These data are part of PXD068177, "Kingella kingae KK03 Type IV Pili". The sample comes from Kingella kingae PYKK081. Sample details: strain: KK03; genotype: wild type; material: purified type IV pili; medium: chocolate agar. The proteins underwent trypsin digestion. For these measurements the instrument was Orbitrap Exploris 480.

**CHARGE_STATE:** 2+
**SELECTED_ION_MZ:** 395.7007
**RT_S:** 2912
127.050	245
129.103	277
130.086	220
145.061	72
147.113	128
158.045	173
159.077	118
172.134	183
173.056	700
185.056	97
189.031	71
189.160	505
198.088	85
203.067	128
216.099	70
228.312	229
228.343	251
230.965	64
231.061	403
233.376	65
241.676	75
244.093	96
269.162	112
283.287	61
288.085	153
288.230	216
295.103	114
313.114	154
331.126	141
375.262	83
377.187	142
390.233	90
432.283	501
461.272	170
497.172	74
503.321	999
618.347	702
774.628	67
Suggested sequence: DGDLDKK
Match probability: 80%
Neutral mass: 789.387 Da
Peak assignments: 147.11 (y1), 390.23 (y3), 503.32 (y4), 618.35 (y5), 173.06 (b2), 288.09 (b3), 129.10 (y1-H2O), 130.09 (y1-NH3), 145.06 (a2)